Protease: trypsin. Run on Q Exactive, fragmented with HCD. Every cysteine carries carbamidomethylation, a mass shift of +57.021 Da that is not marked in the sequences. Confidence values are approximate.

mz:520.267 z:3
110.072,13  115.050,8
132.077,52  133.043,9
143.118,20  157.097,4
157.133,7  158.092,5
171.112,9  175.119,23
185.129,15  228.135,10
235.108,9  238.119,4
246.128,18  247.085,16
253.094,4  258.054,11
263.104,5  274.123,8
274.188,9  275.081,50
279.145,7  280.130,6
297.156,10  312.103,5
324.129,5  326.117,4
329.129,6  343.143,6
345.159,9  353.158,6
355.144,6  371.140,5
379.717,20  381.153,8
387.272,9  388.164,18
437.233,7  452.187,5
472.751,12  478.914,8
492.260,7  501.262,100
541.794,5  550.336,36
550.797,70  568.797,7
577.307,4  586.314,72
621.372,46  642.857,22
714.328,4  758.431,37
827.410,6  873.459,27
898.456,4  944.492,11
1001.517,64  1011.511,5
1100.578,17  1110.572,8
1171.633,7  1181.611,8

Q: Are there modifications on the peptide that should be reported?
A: No, there is none to report.

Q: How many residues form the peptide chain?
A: The peptide has 14 residues.

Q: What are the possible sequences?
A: NCLAVGADHAYLVR (confident)

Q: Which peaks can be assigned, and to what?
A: [(501.262, "y9++"), (586.314, "y11++"), (550.797, "y10++"), (1001.517, "y9"), (275.081, "b2"), (621.372, "y5"), (758.431, "y6"), (550.336, "y4"), (873.459, "y7"), (175.119, "y1"), (642.857, "y12++"), (379.717, "y6++"), (143.118, "int AV-CO"), (246.128, "int CL-CO"), (388.164, "b3"), (1100.578, "y10"), (247.085, "a2"), (185.129, "int LA"), (110.072, "immonium H"), (472.751, "y8++"), (944.492, "y8"), (258.054, "b2-NH3"), (228.135, "int AVG"), (387.272, "y3"), (171.112, "int AV"), (345.159, "int CLA"), (133.043, "immonium C(cam)"), (235.108, "int AY"), (274.188, "y2"), (274.123, "int CL"), (381.153, "int GADH"), (1171.633, "y11"), (157.133, "int LA-CO"), (492.260, "y9-H2O++"), (437.233, "y7++"), (541.794, "y10-H2O++"), (158.092, "y1-NH3"), (324.129, "int ADH"), (371.140, "b3-NH3"), (577.307, "y11-H2O++"), (157.097, "int VG"), (253.094, "int DH")]

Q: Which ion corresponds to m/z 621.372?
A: Identity of m/z 621.372: y5 - the last 5 residues (AYLVR), charge 1+.

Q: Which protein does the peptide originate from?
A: Electron transfer flavoprotein small subunit (etfB, B0MCQ5, Anaerostipes caccae), residues 72 to 85.

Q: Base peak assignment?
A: The ion at m/z 501.262 is y9++, corresponding to the last 9 residues (GADHAYLVR), charge 2+.